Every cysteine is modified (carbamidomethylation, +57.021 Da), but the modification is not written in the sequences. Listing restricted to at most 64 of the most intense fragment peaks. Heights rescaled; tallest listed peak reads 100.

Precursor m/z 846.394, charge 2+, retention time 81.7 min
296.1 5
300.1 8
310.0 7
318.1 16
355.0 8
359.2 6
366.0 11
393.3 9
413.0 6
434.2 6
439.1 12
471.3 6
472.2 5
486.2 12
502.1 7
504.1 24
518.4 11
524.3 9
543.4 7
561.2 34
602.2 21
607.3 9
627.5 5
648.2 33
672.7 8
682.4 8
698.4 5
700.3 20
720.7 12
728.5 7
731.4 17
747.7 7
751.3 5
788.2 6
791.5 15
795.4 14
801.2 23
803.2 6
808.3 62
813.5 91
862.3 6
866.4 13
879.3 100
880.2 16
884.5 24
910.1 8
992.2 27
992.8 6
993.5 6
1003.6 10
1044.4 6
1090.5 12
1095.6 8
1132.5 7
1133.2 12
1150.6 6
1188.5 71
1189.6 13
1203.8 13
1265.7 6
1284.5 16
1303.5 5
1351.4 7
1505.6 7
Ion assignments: 879.3 y7 | 813.5 b8 | 1188.5 y10 | 808.3 y6 | 561.2 y4 | 648.2 y5 | 504.1 b5 | 884.5 b9 | 700.3 b7 | 880.2 y7+i | 318.1 y2-NH3 | 795.4 b8-H2O | 1189.6 y10+i | 866.4 b9-H2O | 486.2 b5-H2O | 682.4 b7-H2O | 1505.6 y13 | 862.3 y7-NH3 | 1044.4 b10 | 1303.5 y11
Top candidate: SVTTDPVIACSPECR
Certainty: 0.99
Modifications: only the fixed ones
Monoisotopic mass: 1690.7655 Da
Matched intensity: 58%
Bonds covered: 8 of 14
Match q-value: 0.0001
Order not shown by the fragments: S1-V2, P6-V7, P12-R15

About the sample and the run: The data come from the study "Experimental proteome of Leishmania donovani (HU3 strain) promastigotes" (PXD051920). Sample from Leishmania donovani. The sample: strain: HU3; material: promastigote cells; time: mid-logarithmic growth phase; medium: RPMI with 10% fetal bovine serum and hemin. Cleavage enzyme: trypsin. Instrument for these spectra: LTQ Orbitrap Velos. The fragment scans are low resolution (about ±0.5 m/z).